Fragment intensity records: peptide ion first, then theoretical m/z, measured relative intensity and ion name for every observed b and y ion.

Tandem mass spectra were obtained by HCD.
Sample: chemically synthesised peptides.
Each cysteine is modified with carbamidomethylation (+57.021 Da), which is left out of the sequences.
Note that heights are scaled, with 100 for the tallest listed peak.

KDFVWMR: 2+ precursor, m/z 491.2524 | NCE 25
Peak: 175.119 / 8 (y_1)
Peak: 244.129 / 9 (b_2)
Peak: 306.159 / 4 (y_2)
Peak: 391.198 / 5 (b_3)
Peak: 490.266 / 5 (b_4)
Peak: 492.239 / 24 (y_3)
Peak: 591.307 / 16 (y_4)
Peak: 676.345 / 1 (b_5)
Peak: 738.376 / 53 (y_5)
Peak: 807.386 / 3 (b_6)
Peak: 853.403 / 100 (y_6)

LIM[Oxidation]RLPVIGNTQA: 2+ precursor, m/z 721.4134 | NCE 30
Peak: 218.114 / 36 (y_2)
Peak: 227.175 / 10 (b_2)
Peak: 319.161 / 25 (y_3)
Peak: 374.211 / 4 (b_3)
Peak: 420.262 / 13 (b_7^2)
Peak: 433.204 / 3 (y_4)
Peak: 476.804 / 9 (b_8^2)
Peak: 490.226 / 9 (y_5)
Peak: 505.315 / 7 (b_9^2)
Peak: 530.312 / 24 (b_4)
Peak: 562.336 / 8 (b_10^2)
Peak: 603.310 / 18 (y_6)
Peak: 612.860 / 26 (b_11^2)
Peak: 643.396 / 55 (b_5)
Peak: 676.890 / 4 (b_12^2)
Peak: 702.378 / 3 (y_7)
Peak: 740.449 / 3 (b_6)
Peak: 799.431 / 19 (y_8)
Peak: 839.517 / 68 (b_7)
Peak: 952.601 / 100 (b_8)
Peak: 1009.623 / 30 (b_9)
Peak: 1068.616 / 4 (y_10)
Peak: 1123.666 / 25 (b_10)
Peak: 1215.651 / 6 (y_11)
Peak: 1224.713 / 23 (b_11)

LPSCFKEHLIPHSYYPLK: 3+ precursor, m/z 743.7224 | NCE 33
Peak: 147.113 / 42 (y_1)
Peak: 211.144 / 28 (b_2)
Peak: 260.197 / 11 (y_2)
Peak: 298.176 / 3 (b_3)
Peak: 357.250 / 49 (y_3)
Peak: 454.237 / 18 (y_7^2)
Peak: 500.239 / 49 (b_8^2)
Peak: 502.764 / 36 (y_8^2)
Peak: 520.313 / 13 (y_4)
Peak: 556.781 / 60 (b_9^2)
Peak: 613.324 / 11 (b_10^2)
Peak: 683.376 / 4 (y_5)
Peak: 684.377 / 4 (y_11^2)
Peak: 733.370 / 3 (b_6)
Peak: 770.408 / 36 (y_6)
Peak: 855.427 / 5 (b_14^2)
Peak: 907.467 / 15 (y_7)
Peak: 936.959 / 6 (b_15^2)
Peak: 966.495 / 5 (y_15^2)
Peak: 999.472 / 15 (b_8)
Peak: 1004.520 / 100 (y_8)
Peak: 1010.011 / 20 (y_16^2)
Peak: 1058.538 / 14 (y_17^2)
Peak: 1112.556 / 36 (b_9)
Peak: 1117.604 / 6 (y_9)
Peak: 1225.640 / 20 (b_10)